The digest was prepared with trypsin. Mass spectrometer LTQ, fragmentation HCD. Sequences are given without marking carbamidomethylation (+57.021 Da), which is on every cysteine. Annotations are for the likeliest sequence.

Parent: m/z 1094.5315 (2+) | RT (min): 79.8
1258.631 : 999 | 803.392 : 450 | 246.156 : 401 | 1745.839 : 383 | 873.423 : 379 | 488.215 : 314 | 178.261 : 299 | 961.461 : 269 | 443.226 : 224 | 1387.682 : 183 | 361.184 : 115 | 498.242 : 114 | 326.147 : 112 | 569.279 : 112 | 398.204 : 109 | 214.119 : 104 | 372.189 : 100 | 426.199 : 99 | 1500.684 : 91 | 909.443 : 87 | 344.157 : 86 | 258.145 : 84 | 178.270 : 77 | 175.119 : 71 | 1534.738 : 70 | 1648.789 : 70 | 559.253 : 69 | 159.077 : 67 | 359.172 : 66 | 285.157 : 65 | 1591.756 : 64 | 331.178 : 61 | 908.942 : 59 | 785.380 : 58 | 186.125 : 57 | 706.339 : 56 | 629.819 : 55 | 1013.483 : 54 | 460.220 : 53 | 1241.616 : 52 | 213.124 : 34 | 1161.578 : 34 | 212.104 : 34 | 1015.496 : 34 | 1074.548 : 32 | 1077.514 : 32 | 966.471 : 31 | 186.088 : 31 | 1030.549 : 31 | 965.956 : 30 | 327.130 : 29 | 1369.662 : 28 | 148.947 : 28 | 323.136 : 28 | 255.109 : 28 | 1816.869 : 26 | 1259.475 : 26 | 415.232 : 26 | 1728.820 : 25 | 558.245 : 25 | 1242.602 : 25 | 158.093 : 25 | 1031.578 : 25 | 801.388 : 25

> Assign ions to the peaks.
{"y1-NH3": 158.093, "b2": 159.077, "y1": 175.119, "NA internal": 186.088, "VN-CO internal": 186.125, "PGG internal": 212.104, "VN internal": 214.119, "y2": 246.156, "b3": 258.145, "AVN internal": 285.157, "y3-NH3": 344.157, "PGGF internal": 359.172, "y3": 361.184, "b4": 372.189, "a5": 415.232, "b5-NH3": 426.199, "b5": 443.226, "PGGFE internal": 488.215, "y4": 498.242, "PHAHD internal": 558.245, "y5": 569.279, "y12++": 629.819, "y6": 706.339, "y7-H2O": 785.380, "b9": 801.388, "y7": 803.392, "y17++": 873.423, "y18++": 908.942, "y18++ M+1": 909.443, "y9": 961.461, "y19++": 965.956, "y20++": 1015.496, "y10": 1074.548, "y11": 1161.578, "y12": 1258.631, "y13-H2O": 1369.662, "y13": 1387.682, "y14": 1534.738, "y15": 1591.756, "y16": 1648.789, "y17-NH3": 1728.820, "y17": 1745.839, "y18": 1816.869}

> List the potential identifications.
- SAVNAPGGFEPSLSAPHAHDAR, 99%

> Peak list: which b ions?
b2, b3, b4, b5 and b9.